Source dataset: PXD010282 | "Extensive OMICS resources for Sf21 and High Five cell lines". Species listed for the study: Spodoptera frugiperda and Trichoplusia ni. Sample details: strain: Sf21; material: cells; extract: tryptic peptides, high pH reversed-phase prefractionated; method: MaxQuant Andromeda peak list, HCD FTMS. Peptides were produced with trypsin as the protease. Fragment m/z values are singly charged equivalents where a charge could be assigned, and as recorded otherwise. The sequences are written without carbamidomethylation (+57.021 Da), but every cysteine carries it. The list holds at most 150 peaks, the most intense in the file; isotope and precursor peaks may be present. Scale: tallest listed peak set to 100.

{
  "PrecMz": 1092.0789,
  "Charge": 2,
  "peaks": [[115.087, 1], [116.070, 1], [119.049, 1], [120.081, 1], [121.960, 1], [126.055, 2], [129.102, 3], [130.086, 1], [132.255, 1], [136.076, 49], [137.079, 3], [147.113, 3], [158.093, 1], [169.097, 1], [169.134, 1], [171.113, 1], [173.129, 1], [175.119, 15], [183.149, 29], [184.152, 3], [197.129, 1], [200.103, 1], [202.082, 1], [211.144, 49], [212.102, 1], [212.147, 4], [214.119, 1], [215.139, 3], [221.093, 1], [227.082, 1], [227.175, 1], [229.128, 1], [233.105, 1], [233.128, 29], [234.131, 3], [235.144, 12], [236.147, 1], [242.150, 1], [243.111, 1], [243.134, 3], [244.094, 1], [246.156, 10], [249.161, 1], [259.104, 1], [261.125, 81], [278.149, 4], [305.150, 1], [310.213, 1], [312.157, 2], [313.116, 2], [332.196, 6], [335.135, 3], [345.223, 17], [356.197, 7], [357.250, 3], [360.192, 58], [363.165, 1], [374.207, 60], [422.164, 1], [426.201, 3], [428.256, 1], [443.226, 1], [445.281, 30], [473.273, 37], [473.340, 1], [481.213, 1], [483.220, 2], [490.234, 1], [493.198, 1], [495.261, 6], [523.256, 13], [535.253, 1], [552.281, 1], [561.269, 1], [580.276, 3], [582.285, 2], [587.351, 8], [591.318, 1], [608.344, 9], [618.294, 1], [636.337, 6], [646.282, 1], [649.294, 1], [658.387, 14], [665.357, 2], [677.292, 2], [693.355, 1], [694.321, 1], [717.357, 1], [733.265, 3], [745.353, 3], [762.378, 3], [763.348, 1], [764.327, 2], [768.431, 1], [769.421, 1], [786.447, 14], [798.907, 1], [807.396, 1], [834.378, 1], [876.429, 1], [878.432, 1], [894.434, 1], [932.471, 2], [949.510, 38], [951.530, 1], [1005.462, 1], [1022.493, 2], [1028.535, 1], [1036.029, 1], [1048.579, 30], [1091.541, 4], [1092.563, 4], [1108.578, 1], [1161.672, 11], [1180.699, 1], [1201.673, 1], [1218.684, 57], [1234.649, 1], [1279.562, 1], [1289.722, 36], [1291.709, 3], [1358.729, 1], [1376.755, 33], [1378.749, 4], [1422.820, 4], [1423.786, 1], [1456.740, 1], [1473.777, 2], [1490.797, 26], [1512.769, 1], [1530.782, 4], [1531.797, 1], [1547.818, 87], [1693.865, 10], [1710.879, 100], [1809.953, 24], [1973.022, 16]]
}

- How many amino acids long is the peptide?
  Length: 20 residues.

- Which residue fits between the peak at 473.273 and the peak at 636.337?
  The residue mass of tyrosine (Y) is 163.063, which matches the gap of 163.064.

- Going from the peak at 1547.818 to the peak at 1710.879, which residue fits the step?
  Measured gap 163.061 versus residue mass 163.063: a match to tyrosine (Y).

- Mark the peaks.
  175.119 y1+ +R, 246.156 y2+ +A, 345.223 y3+ +V, 587.351 y5+ +LE, 658.387 y6+ +A, 786.447 y7+ +Q, 949.510 y8+ +Y, 1048.579 y9+ +V, 1161.672 y10+ +L, 1218.684 y11+ +G, 1289.722 y12+ +A, 1376.755 y13+ +S, 1490.797 y14+ +N, 1547.818 y15+ +G, 1710.879 y16+ +Y, 1809.953 y17+ +V, 1973.022 y18+ +Y, 211.144 b2+ +LP, 374.207 b3+ +Y, 473.273 b4+ +V, 636.337 b5+ +Y, 693.355 b6+ +G, 807.396 b7+ +N, 894.434 b8+ +S, 1022.493 b10+ +AG, 1234.649 b12+ +LV, 158.093 y1-NH3+, 229.128 y2-NH3+, 768.431 y7-H2O+, 769.421 y7-NH3+, 1473.777 y14-NH3+, 1530.782 y15-NH3+, 1693.865 y16-NH3+, 356.197 b3-H2O+, 876.429 b8-H2O+, 1005.462 b10-NH3+, 183.149 a2+, 445.281 a4+, 608.344 a5+, 171.113 int(GL), 200.103 int(QA), 202.082 int(NS), 215.139 int(LE-CO), 221.093 int(YG), 233.128 int(PY-CO), 242.150 int(AGL), 243.134 int(LE), 259.104 int(GNS), 261.125 int(PY), 335.135 int(YGN), 360.192 int(PYV), 363.165 int(YQA), 422.164 int(YGNS), 426.201 int(YVY), 483.220 int(YVYG), 523.256 int(PYVY), 580.276 int(PYVYG), 694.321 int(PYVYGN), 136.076 Y immonium, 137.079 Y immonium iso1, 184.152 a2+ iso1, 212.147 b2+ iso1, 234.131 int(PY-CO) iso1, 1531.797 y15-NH3+ iso1

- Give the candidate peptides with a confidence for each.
  #1 LPYVYGNSAGLVYQALEVAR [0.99]

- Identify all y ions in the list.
  y1, y2, y3, y5, y6, y7, y8, y9, y10, y11, y12, y13, y14, y15, y16, y17 and y18.

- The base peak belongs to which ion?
  That peak, m/z 1710.879, is y16+: the last 16 residues (YGNSAGLVYQALEVAR), charge 1+.